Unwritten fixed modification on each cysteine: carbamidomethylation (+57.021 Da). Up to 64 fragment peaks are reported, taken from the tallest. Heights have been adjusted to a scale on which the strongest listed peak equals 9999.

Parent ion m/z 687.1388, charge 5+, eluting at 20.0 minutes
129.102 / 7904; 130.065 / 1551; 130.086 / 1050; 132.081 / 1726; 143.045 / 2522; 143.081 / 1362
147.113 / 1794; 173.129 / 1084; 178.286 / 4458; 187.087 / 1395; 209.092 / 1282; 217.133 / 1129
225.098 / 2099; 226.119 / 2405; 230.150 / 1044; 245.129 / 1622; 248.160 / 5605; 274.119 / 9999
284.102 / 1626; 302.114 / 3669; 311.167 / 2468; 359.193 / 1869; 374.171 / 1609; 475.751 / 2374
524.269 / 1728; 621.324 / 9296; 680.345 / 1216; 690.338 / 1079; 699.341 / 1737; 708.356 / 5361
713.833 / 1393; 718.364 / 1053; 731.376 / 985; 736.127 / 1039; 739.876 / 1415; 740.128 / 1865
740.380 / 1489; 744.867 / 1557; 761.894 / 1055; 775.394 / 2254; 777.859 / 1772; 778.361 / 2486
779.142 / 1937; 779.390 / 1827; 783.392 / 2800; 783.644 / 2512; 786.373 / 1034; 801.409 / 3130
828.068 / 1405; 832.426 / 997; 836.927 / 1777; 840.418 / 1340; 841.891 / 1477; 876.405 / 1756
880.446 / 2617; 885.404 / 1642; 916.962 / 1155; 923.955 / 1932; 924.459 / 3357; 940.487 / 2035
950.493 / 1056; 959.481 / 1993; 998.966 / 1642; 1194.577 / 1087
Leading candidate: DWSSHSTICRPVQQSLNKLEDNKSPFETK
Est. probability: 0.99
Alternative assignments: nothing close
Molecular formula: C147H231N43O50S | Precursor mass error: +0.0 ppm | Protein: Tudor domain-containing protein 1 (Tdrd1, Q99MV1) | Location: 191-219 | Species: Mus musculus | Observed mass: 3430.658 Da | Stretches of unproven order: D1-W2, S3-H5, S6-V12, K18-L19, E20-D21, N22-K23, F26-E27
Ion assignments: 147.11 [y(1)], 248.16 [y(2)], 524.27 [y(4)], 621.32 [y(5)], 311.17 [y(5)^2], 708.36 [y(6)], 950.49 [y(8)], 475.75 [y(8)^2], 1194.58 [y(10)], 775.39 [y(13)^2], 940.49 [y(24)^3], 302.11 [b(2)], 713.83 [b(12)^2], 777.86 [b(13)^2], 841.89 [b(14)^2], 885.40 [b(15)^2], 998.97 [b(17)^2], 828.07 [b(21)^3], 129.10 [y(1)-H2O], 130.09 [y(1)-NH3], 230.15 [y(2)-H2O], 359.19 [y(3)-H2O], 690.34 [y(6)-H2O], 284.10 [b(2)-H2O], 876.41 [b(15)-H2O^2], 274.12 [a(2)], 217.13 [int. PF-CO], 225.10 [int. SH], 245.13 [int. PF], 374.17 [int. PFE], 778.36 [b(13)^2 M+1]

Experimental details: The sample comes from Mus musculus. Sample details: material: chromatoid body from testis; genotype: control (Smg6 floxed, Ngn3-Cre negative); extract: DDX4 immunoprecipitation (chromatoid body isolation). Enzymatic digestion was performed using trypsin. Instrument: LTQ Orbitrap Elite (fragmentation by HCD).